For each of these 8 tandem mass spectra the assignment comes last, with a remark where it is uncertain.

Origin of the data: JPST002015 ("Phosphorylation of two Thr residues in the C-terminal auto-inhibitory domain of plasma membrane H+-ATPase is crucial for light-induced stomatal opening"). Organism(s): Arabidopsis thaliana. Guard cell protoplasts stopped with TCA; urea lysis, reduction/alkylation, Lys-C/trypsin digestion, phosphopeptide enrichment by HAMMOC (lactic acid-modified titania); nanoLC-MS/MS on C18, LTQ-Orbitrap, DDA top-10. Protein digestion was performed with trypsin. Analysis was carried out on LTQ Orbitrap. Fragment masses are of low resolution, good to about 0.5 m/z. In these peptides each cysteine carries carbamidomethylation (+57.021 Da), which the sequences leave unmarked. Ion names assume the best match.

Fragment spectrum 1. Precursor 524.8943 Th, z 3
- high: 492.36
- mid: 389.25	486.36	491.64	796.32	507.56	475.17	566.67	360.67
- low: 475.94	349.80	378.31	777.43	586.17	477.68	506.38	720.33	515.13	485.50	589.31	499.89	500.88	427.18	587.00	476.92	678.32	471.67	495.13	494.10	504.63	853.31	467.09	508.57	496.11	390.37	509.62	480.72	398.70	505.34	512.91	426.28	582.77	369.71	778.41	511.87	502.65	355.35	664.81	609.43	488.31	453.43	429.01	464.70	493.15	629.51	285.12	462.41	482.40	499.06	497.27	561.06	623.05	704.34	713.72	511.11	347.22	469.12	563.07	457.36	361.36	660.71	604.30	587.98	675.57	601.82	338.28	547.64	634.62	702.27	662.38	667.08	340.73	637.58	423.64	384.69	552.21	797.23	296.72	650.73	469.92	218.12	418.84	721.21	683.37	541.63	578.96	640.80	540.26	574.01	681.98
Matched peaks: {"y6": 720.33, "y6^2": 360.67, "y7 +G": 777.43, "y7^2": 389.25, "b6": 796.32, "b7 +G": 853.31, "b6-H3PO4^2": 349.80, "b7-H3PO4^2": 378.31, "b9-H3PO4^2": 491.64, "b11-H3PO4^2": 629.51, "b12-H3PO4^2": 664.81, "parent-H3PO4^3": 492.36, "y6 M+1": 721.21, "y7 M+1": 778.41, "b6 M+1": 797.23}
Likeliest peptide: RQNT[Phospho]SEGPEFEAK
Assignment confidence: 50%
Next best: RQNTS[Phospho]EGPEFEAK [50%]
Localization is not certain.

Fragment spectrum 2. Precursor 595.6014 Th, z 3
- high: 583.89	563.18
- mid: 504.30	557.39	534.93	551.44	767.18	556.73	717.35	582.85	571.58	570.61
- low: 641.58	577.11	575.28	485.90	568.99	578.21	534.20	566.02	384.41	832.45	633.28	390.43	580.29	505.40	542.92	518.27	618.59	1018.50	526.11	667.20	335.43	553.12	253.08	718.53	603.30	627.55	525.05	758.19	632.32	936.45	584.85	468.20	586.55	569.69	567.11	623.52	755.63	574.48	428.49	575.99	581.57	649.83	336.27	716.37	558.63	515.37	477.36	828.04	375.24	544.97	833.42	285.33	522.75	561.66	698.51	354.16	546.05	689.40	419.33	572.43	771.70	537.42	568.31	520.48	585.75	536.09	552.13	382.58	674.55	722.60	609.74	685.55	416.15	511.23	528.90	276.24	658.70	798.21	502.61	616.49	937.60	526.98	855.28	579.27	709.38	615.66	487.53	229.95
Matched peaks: {"y2 +TR": 276.24, "y4 +NN": 504.30, "y5 +V": 603.30, "y6 +N": 717.35, "y7 +D": 832.45, "y9 +GE": 1018.50, "b2 +RK": 285.33, "b6": 767.18, "b6^2": 384.41, "b9^2 +GED": 534.93, "b11^2 +NV": 641.58, "b8-H3PO4^2": 428.49, "b9-H3PO4^2": 485.90, "b10-H3PO4^2": 542.92, "b10-H2O^2": 582.85, "parent-H3PO4^3": 563.18, "y4 M+1": 505.40, "y6 M+1": 718.53, "y7 M+1": 833.42}
Likeliest peptide: RKS[Phospho]LSDGEDNVNNTR
Assignment confidence: 70%
Next best: RKSLS[Phospho]DGEDNVNNTR [30%]
Localization is not certain.

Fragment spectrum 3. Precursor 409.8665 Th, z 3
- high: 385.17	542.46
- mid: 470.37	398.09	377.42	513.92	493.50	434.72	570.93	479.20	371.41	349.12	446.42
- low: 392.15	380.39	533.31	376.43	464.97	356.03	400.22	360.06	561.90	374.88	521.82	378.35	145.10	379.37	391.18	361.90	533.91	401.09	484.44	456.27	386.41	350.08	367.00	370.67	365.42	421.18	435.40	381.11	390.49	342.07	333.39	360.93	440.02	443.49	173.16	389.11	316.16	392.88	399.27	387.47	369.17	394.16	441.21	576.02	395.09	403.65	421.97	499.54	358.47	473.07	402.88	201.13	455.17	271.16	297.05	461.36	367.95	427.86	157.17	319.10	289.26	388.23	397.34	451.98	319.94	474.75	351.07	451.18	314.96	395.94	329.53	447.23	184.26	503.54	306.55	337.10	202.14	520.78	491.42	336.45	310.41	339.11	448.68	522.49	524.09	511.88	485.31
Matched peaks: {"y8^2": 470.37, "y9^2 +S": 513.92, "y11^2 +GG": 570.93, "b2 +SG": 145.10, "b5 +GSA": 360.06, "y9-H3PO4^2": 464.97, "y10-H3PO4^2": 493.50, "y10-H2O^2": 533.31, "y7^2 or b10-H2O^2": 434.72, "y10^2 or y4": 542.46, "parent-H3PO4^3": 377.42}
Likeliest peptide: SGGSALRGSLS[Phospho]R
Assignment confidence: 60%
Next best: SGGSALRGS[Phospho]LSR [35%]; SGGS[Phospho]ALRGSLSR [5%]
Localization is not certain.

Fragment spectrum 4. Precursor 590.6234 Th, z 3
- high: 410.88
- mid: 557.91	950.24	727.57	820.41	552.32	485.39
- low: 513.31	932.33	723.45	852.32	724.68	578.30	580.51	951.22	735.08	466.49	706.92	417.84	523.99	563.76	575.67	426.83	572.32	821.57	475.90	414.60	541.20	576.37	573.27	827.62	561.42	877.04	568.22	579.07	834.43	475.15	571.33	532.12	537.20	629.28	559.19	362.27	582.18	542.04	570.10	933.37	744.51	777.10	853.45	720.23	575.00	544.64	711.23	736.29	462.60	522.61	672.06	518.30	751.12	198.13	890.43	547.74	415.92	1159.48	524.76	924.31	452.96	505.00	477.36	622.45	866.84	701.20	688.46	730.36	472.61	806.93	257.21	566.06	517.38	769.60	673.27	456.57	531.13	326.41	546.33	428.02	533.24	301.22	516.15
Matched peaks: {"y5": 513.31, "y7 +PL": 723.45, "y8 +P": 820.41, "y8^2": 410.88, "b6": 735.08, "b8 +SQ": 950.24, "b8-H3PO4": 852.32, "b8-H2O": 932.33, "b8-H3PO4^2": 426.83, "b11-H3PO4^2": 580.51, "parent-H3PO4^3": 557.91, "y8 M+1": 821.57, "b8-H3PO4 M+1": 853.45, "b8-H2O M+1": 933.37, "b8 M+1": 951.22}
Likeliest peptide: [Acetyl]-S[Phospho]THSSISQPPLPLAGR
Assignment confidence: 50%
Next best: [Acetyl]-ST[Phospho]HSSISQPPLPLAGR [20%]; [Acetyl]-STHS[Phospho]SISQPPLPLAGR [15%]; [Acetyl]-STHSS[Phospho]ISQPPLPLAGR [10%]
Localization is not certain.

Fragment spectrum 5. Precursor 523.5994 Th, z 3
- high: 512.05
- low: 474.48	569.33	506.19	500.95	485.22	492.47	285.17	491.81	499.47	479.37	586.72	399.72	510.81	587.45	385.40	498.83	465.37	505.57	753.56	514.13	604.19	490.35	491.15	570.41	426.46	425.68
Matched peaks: {"y5": 569.33, "y9^2": 474.48, "b9-H2O^2": 491.81, "y5 M+1": 570.41}
Likeliest peptide: QTS[Phospho]PKPPPSPSPLR
Assignment confidence: 80%
Next best: QT[Phospho]SPKPPPSPSPLR [10%]
Localization is not certain.
Protein: UDP-glucuronic acid decarboxylase 5 (UXS5, Q9SN95)
Position in protein: 7-20
Organism: Arabidopsis thaliana

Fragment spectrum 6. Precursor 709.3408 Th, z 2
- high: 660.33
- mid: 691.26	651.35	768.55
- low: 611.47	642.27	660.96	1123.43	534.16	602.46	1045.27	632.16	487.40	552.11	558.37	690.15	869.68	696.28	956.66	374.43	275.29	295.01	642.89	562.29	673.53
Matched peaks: {"y3 +GAK": 275.29, "y4 +V": 374.43, "y5 +L": 487.40, "y6 +A": 558.37, "y8 +PL": 768.55, "y9 +T": 869.68, "b5-H3PO4": 552.11, "b5-H2O": 632.16, "parent-H3PO4^2": 660.33}
Likeliest peptide: T[Phospho]LS[Phospho]STPLALVGAK
Assignment confidence: 80%
Next best: T[Phospho]LSS[Phospho]TPLALVGAK [15%]
Localization is not certain.

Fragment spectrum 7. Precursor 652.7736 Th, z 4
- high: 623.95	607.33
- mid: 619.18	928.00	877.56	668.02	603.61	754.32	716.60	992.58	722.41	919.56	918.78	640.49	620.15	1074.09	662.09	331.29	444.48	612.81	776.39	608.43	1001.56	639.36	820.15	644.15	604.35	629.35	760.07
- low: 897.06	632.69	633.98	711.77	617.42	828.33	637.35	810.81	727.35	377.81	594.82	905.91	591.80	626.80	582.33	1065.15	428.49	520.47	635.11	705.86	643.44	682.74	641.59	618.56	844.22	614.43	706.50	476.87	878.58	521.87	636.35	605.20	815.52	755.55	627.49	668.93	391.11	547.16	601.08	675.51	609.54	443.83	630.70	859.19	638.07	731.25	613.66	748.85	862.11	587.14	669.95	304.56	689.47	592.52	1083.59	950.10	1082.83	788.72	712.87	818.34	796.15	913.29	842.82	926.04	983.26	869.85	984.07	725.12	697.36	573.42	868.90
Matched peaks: {"y3 +PSK": 331.29, "y4 +I": 444.48, "y5 +Y": 607.33, "y6 +F": 754.32, "b15^2": 776.39, "b16^2 +S": 820.15, "b17^2 +D": 877.56, "b18^2 +T": 928.00, "b18^3": 619.18, "b19^2 +F": 1001.56, "b20^3 +Y": 722.41, "b17-H3PO4^2": 828.33, "b20-H2O^2": 1074.09, "y18^3 or b19-H2O^3": 662.09, "b21^3 or b22-H3PO4^3": 760.07, "y18^2 or b19-H2O^2": 992.58, "y5 M+1": 608.43}
Likeliest peptide: GGDVES[Phospho]GKSEHADSDSDTFYIPSK
Assignment confidence: 50%
Next best: GGDVESGKS[Phospho]EHADSDSDTFYIPSK [35%]; GGDVESGKSEHADSDS[Phospho]DTFYIPSK [5%]; GGDVESGKSEHADS[Phospho]DSDTFYIPSK [5%]
Localization is not certain.

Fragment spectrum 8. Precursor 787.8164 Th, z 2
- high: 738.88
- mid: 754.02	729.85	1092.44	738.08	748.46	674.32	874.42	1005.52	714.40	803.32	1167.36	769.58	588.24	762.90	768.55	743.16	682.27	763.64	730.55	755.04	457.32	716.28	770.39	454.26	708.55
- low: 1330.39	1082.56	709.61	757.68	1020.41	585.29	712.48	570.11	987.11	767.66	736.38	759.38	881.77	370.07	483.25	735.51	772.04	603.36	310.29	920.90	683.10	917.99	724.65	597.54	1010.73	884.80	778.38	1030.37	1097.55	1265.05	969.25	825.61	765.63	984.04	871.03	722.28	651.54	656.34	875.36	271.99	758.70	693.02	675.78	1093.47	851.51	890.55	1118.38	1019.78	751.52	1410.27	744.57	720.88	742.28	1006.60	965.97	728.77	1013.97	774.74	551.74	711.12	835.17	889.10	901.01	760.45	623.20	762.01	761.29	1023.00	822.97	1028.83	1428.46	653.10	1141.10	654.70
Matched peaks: {"y3 +FYK": 457.32, "y4 +M": 588.24, "y5 +Q": 716.28, "y6 +S": 803.32, "y7 +A": 874.42, "y8 +M": 1005.52, "y9 +S": 1092.44, "b3 +SS[Phospho]D": 370.07, "b4 +L": 483.25, "b5 +S": 570.11, "b10": 1118.38, "b12 +FY": 1428.46, "b3-H3PO4": 271.99, "b7-H3PO4": 674.32, "b8-H3PO4": 761.29, "b9-H2O": 969.25, "b10-H3PO4": 1020.41, "b11-H3PO4": 1167.36, "b12-H3PO4": 1330.39, "parent-H3PO4^2": 738.88, "y7 M+1": 875.36, "y8 M+1": 1006.60, "y9 M+1": 1093.47}
Likeliest peptide: SS[Phospho]DLSMASQMFYK
Assignment confidence: 70%
Next best: S[Phospho]SDLSMASQMFYK [30%]
Localization is not certain.